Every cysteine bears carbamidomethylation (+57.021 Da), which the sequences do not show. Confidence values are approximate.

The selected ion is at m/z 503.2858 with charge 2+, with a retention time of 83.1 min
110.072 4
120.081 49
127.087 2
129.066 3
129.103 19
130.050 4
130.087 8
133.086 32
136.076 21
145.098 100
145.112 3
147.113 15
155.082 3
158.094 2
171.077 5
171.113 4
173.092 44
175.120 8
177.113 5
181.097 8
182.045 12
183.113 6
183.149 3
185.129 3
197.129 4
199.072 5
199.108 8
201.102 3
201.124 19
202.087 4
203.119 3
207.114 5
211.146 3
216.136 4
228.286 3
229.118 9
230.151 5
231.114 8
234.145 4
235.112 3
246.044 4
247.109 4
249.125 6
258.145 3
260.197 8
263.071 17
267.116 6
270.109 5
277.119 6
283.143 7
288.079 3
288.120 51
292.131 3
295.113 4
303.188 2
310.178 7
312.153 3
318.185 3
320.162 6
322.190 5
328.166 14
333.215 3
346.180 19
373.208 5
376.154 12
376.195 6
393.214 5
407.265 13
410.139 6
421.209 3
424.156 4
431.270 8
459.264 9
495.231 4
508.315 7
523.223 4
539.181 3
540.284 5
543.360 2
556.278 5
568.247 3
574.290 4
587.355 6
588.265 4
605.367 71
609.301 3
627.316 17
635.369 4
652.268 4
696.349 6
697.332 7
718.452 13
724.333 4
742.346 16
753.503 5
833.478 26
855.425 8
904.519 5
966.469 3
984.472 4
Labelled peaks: y1 +K 147.11 | y2 +L 260.20 | y3 +F 407.27 | y4 +T 508.32 | y5 +P 605.37 | y5(2+) 303.19 | y6 +I 718.45 | y7 +D 833.48 | y8 +A 904.52 | b2 +TA 173.09 | b3 +D 288.12 | y1-H2O 129.10 | y1-NH3 130.09 | y5-H2O 587.36 | b2-H2O 155.08 | b3-H2O 270.11 | a2 145.10 | internal PT-CO 171.11 | internal PT-H2O 181.10 | internal IP-CO 183.15 | internal PT 199.11 | internal DI-CO 201.12 | internal IP 211.15 | internal DI 229.12 | internal TF-H2O 231.11 | internal TF 249.13 | internal PTF-H2O 328.17 | internal PTF 346.18 | internal IPTF 459.26 | imm. F 120.08
Putative peptide: TADIPTFLK
Estimated confidence: confident
Mods: none; Formula: C47H76N10O14; Matched intensity: 58%; Bond coverage: 8 of 8; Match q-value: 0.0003; Source protein: Prostaglandin reductase 1 (101737085, A0A8R1WKI9); Position in protein: 202-210; Residues the ladder does not order: none

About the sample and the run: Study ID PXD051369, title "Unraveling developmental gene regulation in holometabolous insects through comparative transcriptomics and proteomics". Material from Bombyx mori was analysed. Conditions of this sample: material: whole animal; time: pupa, day 3 post-pupation; stage: pupa. Enzyme used for proteolysis: trypsin. Data were collected with HCD fragmentation on Orbitrap Exploris 480.